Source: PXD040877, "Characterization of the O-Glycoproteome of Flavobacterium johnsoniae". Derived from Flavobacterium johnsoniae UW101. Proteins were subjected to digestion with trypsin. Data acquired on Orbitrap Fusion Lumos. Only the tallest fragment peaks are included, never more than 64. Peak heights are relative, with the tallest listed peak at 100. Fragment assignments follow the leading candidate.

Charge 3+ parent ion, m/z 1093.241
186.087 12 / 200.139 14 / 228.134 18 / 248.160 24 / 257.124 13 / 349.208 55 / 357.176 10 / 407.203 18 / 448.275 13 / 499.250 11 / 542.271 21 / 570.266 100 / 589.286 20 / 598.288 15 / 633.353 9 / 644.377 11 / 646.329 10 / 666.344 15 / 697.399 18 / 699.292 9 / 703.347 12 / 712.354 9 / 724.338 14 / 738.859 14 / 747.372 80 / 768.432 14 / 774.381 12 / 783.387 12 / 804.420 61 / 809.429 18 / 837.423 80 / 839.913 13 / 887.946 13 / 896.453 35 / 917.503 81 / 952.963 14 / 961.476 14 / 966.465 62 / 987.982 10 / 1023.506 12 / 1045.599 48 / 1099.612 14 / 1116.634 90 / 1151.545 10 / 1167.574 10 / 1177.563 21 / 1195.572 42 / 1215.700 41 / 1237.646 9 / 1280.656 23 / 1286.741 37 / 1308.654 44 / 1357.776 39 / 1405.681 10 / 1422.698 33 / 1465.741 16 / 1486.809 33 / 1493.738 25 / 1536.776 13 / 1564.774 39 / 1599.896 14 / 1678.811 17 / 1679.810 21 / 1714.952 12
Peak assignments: 186.087: internal NA; 200.139: internal AK; 228.134: internal LN; 248.160: y2; 257.124: internal NAA; 349.208: y3; 357.176: internal NLE; 407.203: b3; 448.275: y4; 542.271: a4; 570.266: b4; 589.286: b10-H2O(2+); 598.288: b10(2+); 633.353: y6; 724.338: b6; 738.859: b13-NH3(2+); 747.372: b13(2+); 774.381: b14-NH3(2+); 804.420: y8; 809.429: a7; 837.423: b7; 839.913: b15(2+); 887.946: b16-NH3(2+); 896.453: b16(2+); 917.503: y9; 966.465: b8; 987.982: b18-NH3(2+); 1023.506: b19-NH3(2+); 1045.599: y10; 1099.612: y11-NH3; 1116.634: y11; 1167.574: a10; 1177.563: b10-H2O; 1195.572: b10; 1215.700: y12; 1237.646: b23(2+); 1280.656: a11; 1286.741: y13; 1308.654: b11; 1357.776: y14; 1405.681: b12-NH3; 1422.698: b12; 1465.741: a13; 1486.809: y15; 1493.738: b13; 1536.776: a14; 1564.774: b14; 1599.896: y16; 1678.811: b15; 1679.810: b15 M+1
Rank 1: RYSYPGIEQTLNAANLEAAVAKLGNNAVTTK
Probability correct: 99%
Lower-ranked matches: none found
Molecular formula: C143H233N41O47 | Calculated mass: 3276.7103 Da | Share of listed intensity explained: 90% | Cleavages seen: 23 of 30 | Precursor neutral mass: 3276.701 Da